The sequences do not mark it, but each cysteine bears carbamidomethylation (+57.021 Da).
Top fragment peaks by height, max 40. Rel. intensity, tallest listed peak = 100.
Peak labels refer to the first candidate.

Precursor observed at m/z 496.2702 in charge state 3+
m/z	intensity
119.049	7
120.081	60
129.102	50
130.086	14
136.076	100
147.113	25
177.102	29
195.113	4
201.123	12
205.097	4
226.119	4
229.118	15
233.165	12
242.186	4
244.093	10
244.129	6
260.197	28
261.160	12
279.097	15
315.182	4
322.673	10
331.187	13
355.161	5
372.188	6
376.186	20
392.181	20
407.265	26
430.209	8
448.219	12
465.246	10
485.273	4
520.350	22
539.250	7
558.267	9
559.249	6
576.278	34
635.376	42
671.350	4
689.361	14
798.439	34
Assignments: 136.076 Imm-Y, 120.081 Imm-F, 129.102 y1-H2O, 635.376 y5, 798.439 y6, 576.278 b5, 177.102 a2, 260.197 y2, 407.265 y3, 147.113 y1, 520.350 y4, 392.181 int IYD, 376.186 int DIF, 279.097 int YD, 229.118 int DI, 689.361 b6, 130.086 y1-NH3, 233.165 int IF-CO, 261.160 int IF, 448.219 b4, 201.123 int DI-CO, 244.093 int DQ, 558.267 b5-H2O, 430.209 b4-H2O, 539.250 int YDIF, 559.249 b5-NH3, 244.129 int KD, 372.188 int KDQ, 205.097 b2, 242.186 y2-H2O, 315.182 b3-H2O, 671.350 b6-H2O, 485.273 int KDQI
First choice: GFKDQIYDIFLK [very strong, 99%]
PTMs: none; Precursor mass error: +1.3 ppm; From protein: RNA helicase (LOC127349463, A0A8C4EDY4); Location: 236-247; Measured neutral mass: 1485.789 Da

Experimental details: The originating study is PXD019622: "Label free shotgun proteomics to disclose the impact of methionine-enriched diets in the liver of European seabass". The sample was prepared from Dicentrarchus labrax. Conditions of this sample: material: liver; time: 85 days of feeding. enzyme=trypsin. Run on Q Exactive.